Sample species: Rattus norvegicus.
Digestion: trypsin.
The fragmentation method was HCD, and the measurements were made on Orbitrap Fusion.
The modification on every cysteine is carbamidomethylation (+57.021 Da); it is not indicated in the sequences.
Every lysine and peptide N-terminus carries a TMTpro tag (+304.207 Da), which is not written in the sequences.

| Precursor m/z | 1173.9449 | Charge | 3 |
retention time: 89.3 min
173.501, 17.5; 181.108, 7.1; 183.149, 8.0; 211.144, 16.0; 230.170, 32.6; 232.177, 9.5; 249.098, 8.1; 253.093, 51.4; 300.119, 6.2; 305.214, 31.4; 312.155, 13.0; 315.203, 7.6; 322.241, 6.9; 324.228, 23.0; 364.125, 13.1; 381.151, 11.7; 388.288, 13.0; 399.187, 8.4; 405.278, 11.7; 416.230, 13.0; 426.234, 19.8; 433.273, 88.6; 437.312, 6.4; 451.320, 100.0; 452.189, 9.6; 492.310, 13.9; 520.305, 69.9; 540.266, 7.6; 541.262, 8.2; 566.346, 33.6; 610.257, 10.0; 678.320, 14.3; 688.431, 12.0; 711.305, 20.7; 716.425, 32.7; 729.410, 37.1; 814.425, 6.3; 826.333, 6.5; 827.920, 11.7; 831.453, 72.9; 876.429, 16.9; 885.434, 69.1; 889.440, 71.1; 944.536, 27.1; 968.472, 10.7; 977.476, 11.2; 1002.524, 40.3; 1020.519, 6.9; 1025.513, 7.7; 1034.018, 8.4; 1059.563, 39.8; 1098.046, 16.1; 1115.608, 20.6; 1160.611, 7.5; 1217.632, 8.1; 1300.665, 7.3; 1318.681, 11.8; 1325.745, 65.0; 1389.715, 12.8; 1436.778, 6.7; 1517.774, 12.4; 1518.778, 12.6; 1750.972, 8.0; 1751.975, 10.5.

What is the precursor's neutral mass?
3518.813 Da, calculated as (m/z − 1.00728) × 3.

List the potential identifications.
QSPVDIDTGTAQHDPSLQPLLICYDK (prob. 99%)

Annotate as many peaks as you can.
int. PL-CO: 183.149
int. PL: 211.144
int. HD: 253.093
int. DPS: 300.119
cleaved tag: 305.214
int. PVD: 312.155
int. PLL: 324.228
int. QHD: 381.151
int. SPVD: 399.187
a1: 405.278
int. PSLQ: 426.234
b1: 433.273
int. PLLI: 437.312
y1: 451.320
int. AQHD: 452.189
a2: 492.310
b2: 520.305
int. PVDID: 540.266
y2: 566.346
a4: 688.431
b4: 716.425
y3: 729.410
b5-NH3: 814.425
b13(2+): 827.920
b5: 831.453
b14-H2O(2+): 876.429
b14(2+): 885.434
y4: 889.440
b6: 944.536
b16-H2O(2+): 968.472
b16(2+): 977.476
y5: 1002.524
b17-NH3(2+): 1025.513
b17(2+): 1034.018
b7: 1059.563
b18(2+): 1098.046
y6: 1115.608
b8: 1160.611
b9: 1217.632
b10-H2O: 1300.665
b10: 1318.681
y8: 1325.745
b11: 1389.715
y9-NH3: 1436.778
b12: 1517.774
b12+i: 1518.778
y12: 1750.972
y12+i: 1751.975

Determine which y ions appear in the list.
y1, y2, y3, y4, y5, y6, y8 and y12.

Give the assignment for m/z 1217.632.
m/z 1217.632 is b9: the first 9 residues (QSPVDIDTG), charge 1+.